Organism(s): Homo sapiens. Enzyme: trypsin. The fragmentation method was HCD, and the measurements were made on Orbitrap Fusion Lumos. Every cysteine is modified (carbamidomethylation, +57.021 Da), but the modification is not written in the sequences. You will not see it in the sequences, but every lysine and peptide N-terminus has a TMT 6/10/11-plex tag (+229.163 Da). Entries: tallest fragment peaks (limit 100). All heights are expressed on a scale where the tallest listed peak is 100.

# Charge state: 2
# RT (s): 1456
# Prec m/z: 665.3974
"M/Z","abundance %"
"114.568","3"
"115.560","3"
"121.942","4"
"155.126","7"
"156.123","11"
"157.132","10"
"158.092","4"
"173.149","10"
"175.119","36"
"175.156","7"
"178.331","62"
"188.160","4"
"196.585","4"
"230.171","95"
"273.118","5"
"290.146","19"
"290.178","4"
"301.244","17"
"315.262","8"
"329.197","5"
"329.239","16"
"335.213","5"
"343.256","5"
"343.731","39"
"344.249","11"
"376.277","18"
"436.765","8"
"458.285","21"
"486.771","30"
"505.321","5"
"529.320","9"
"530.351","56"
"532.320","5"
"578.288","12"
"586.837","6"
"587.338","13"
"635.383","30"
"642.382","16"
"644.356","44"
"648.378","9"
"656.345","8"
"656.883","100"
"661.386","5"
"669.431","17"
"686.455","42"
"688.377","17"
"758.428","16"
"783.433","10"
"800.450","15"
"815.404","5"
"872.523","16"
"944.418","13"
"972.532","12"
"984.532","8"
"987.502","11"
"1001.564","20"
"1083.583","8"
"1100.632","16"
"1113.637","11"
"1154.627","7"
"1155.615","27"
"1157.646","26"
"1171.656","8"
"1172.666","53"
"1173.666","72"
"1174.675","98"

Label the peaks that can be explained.
376.277  y1
530.351  y3
686.455  y4
343.731  y4++
872.523  y6
436.765  y6++
1001.564  y7
329.239  b1
458.285  b2
529.320  b3
644.356  b4
800.450  b5
669.431  y4-NH3
335.213  y4-NH3++
984.532  y7-NH3
783.433  b5-NH3
301.244  a1
656.883  parent-NH3++
230.171  whole tag

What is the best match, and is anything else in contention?
- VEADRPGK - 0.99

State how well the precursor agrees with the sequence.
Theory gives m/z 665.3982; the error is then -1.2 ppm.